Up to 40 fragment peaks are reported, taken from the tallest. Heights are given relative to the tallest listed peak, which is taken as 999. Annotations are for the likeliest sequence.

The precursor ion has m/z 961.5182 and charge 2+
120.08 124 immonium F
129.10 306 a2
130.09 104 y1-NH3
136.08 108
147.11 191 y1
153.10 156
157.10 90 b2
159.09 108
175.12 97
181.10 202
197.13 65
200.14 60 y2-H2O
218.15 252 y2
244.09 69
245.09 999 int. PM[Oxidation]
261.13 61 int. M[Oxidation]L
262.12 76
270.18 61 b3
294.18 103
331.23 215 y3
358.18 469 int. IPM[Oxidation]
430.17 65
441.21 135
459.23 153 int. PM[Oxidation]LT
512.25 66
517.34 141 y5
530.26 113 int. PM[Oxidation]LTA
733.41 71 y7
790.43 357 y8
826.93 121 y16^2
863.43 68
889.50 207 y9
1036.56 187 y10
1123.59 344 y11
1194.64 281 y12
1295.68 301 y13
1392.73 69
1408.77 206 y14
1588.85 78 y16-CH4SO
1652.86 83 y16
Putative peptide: GVIPM[Oxidation]LTASFVGTDSVIAK
Probability correct: 0.99
Elemental formula: C86H144N20O27S
Theoretical neutral mass: 1921.0231 Da
Share of listed intensity explained: 80%
Bonds covered: 14 of 18
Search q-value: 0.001
Measured neutral mass: 1921.022 Da
Residues whose order the peaks leave open: G1-V2, P4-M5, T13-D14, S15-V16

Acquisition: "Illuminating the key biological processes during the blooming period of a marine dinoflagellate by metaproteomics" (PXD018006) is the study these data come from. The sample under study is from Prorocentrum donghaiense. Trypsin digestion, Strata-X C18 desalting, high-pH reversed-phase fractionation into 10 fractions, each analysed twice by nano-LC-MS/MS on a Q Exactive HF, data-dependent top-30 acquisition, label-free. Sample conditions: material: cells (field phytoplankton); setting: coastal sea, dinoflagellate bloom area; extract: tryptic peptides, high-pH reversed-phase fraction. The protein sample was treated with trypsin for digestion. Instrument: Q Exactive HF (fragmentation by HCD).